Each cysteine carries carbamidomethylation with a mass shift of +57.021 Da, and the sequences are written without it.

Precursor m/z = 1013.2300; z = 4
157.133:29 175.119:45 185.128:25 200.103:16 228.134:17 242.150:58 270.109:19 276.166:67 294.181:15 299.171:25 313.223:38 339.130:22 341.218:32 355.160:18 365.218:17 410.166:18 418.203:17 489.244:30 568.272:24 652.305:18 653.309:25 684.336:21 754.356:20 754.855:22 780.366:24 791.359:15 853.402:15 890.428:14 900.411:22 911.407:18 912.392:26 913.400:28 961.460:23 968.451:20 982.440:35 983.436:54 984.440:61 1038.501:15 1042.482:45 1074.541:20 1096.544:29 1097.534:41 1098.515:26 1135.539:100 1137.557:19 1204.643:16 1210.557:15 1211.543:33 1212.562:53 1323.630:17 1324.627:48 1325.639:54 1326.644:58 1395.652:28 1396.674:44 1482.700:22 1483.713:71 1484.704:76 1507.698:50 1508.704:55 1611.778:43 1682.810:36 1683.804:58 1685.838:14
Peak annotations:
175.12  y1
276.17  y2
853.40  y7
1038.50  y9
1135.54  y10
568.27  y10(2+)
1323.63  y12
1507.70  y14
754.36  y14(2+)
791.36  b7
890.43  b8
961.46  b9
1074.54  b10
418.20  y7-H2O(2+)
653.31  y12-H2O(2+)
228.13  internal-VAG
242.15  internal-AVA
270.11  internal-PDG
294.18  internal-PPV
355.16  internal-DAAP
365.22  internal-PPVA
754.86  y14(2+) 13C
1508.70  y14 13C
Best candidate: TDLFQDAVALPPVAGFDTDAAPDGSAPSSTPGQSFDLDTR, 90%
PTMs: none
Theoretical neutral mass: 4048.8814 Da
Precursor error: +2.3 ppm
Cleavages seen: 11 of 39
From protein: Type IV pilus biogenesis protein PilP (SPO1427, Q5LTI7)
Species: Ruegeria pomeroyi
Neutral mass: 4048.891 Da

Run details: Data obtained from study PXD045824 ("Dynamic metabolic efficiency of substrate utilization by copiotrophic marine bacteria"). Species listed for the study: Alteromonas macleodii and Ruegeria pomeroyi DSS-3. Experimental condition: strain: DSS-3; material: cells; medium: acetate. Protein digestion was performed with trypsin. Acquisition was done on Orbitrap Fusion.